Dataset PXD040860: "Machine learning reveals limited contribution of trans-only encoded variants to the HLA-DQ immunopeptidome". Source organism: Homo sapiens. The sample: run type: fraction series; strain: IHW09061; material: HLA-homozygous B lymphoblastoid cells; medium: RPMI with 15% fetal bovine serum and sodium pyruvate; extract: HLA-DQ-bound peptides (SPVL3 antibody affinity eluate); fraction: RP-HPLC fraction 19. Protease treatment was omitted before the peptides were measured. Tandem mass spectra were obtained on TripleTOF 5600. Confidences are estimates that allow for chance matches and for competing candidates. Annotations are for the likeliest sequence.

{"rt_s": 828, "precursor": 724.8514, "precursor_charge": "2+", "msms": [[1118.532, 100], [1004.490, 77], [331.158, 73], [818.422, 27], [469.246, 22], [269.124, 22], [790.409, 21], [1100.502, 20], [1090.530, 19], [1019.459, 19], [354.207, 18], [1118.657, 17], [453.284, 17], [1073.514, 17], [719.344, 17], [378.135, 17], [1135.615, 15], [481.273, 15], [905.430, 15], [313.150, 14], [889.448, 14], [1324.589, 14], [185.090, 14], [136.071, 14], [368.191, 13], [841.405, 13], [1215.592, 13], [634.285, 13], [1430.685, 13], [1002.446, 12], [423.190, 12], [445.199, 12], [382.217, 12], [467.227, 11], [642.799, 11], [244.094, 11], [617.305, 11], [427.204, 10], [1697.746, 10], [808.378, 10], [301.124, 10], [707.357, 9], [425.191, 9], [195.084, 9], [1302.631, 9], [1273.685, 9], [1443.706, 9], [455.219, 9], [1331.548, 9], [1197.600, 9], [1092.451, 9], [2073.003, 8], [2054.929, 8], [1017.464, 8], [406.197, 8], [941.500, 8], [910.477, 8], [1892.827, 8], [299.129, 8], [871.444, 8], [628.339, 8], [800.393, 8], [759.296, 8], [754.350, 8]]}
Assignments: 1118.532 (b12), 1004.490 (b11), 331.158 (y4), 818.422 (b9), 469.246 (int(PGGGIS)), 269.124 (int(PGGG)), 790.409 (a9), 1100.502 (b12-H2O), 1090.530 (a12), 453.284 (a6), 481.273 (b6), 313.150 (y4-H2O), 889.448 (b10), 368.191 (b5), 1215.592 (b13), 445.199 (y5), 382.217 (int(PGGGI)), 427.204 (y5-H2O), 1302.631 (b14), 1331.548 (y15-H2O), 1197.600 (b13-H2O), 871.444 (b10-H2O), 800.393 (b9-H2O)
Best candidate: VPGGGISSYADNPSGA
Estimated confidence: 99%
PTMs: none
Source protein: Ectonucleoside triphosphate diphosphohydrolase 2 (ENTPD2, Q9Y5L3)
Protein's organism: Homo sapiens
Measured neutral mass: 1447.688 Da